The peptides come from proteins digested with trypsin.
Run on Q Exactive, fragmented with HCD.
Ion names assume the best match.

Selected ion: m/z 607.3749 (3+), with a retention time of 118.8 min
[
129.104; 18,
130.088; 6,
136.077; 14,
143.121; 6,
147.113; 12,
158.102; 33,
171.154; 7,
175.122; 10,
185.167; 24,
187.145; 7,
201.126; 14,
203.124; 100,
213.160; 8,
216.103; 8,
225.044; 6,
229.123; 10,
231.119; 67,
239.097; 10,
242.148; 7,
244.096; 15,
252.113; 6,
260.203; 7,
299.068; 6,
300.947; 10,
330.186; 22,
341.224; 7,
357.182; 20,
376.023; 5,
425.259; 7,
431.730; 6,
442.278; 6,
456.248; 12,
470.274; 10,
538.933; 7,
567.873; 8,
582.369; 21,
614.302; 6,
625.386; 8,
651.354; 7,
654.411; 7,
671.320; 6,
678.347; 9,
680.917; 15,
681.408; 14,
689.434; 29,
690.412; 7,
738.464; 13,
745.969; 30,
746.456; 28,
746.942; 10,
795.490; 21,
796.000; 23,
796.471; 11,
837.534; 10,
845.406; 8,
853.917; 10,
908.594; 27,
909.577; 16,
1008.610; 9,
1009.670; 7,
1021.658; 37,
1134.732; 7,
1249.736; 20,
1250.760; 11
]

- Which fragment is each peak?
  147.113 (y(1)) | 582.369 (y(5)) | 738.464 (y(6)) | 837.534 (y(7)) | 1021.658 (y(9)) | 1134.732 (y(10)) | 567.873 (y(10)^2) | 625.386 (y(11)^2) | 745.969 (y(13)^2) | 795.490 (y(14)^2) | 231.119 (b(2)) | 330.186 (b(3)) | 129.104 (y(1)-H2O) | 130.088 (y(1)-NH3) | 425.259 (b(4)-H2O) | 203.124 (a(2)) | 456.248 (int. VLQD)

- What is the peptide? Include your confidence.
  MVVLQDILAVRPPQIK
Probability correct: 0.99
Next best: none found

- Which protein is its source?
  Chromatin assembly factor 1 subunit A (CHAF1A, Q13111), residues 239 to 254.

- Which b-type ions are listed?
  b2 and b3.

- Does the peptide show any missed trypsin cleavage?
  None.

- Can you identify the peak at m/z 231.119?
  That peak, m/z 231.119, is b(2): the first 2 residues (MV), charge 1+.